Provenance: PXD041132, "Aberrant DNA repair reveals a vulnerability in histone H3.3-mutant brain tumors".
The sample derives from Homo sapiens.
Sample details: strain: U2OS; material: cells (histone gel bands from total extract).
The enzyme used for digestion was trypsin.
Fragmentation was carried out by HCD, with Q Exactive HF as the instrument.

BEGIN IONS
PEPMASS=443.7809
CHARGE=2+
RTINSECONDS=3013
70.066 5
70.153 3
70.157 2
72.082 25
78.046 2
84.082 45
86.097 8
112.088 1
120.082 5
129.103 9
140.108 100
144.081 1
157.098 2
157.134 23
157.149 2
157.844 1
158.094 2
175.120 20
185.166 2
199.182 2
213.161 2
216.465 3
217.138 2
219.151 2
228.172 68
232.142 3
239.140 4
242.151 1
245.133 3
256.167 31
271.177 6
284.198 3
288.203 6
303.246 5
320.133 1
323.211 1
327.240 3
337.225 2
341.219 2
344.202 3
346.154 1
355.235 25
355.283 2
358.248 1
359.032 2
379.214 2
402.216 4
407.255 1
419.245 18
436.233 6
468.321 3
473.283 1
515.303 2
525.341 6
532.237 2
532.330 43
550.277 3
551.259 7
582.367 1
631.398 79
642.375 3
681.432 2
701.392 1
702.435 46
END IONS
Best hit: K(prop)AVLMIR - strong; or (prop)-KAVLMIR - very weak
The fragments leave the site open.
Calculated monoisotopic mass: 885.5470 Da; Error: +0.3 ppm; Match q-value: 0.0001; Observed mass: 885.547 Da; Stretches of unproven order: none
Interpreted peaks for the first candidate:
y1 +R	175.120
y2 +I	288.203
y3 +M	419.245
y4 +L	532.330
y5 +V	631.398
y6 +A	702.435
b2 +K(prop)A	256.167
b3 +V	355.235
b4 +L	468.321
y1-NH3	158.094
y2-NH3	271.177
y3-NH3	402.216
y4-NH3	515.303
b2-NH3	239.140
b3-H2O	337.225
a1	157.134
a2	228.172
a3	327.240
VL-CO internal	185.166
VL internal	213.161
LM-CO internal	217.138
LM internal	245.133
AVL internal	284.198
VLM internal	344.202
immonium V	72.082
immonium L/I	86.097
immonium R-NH3	112.088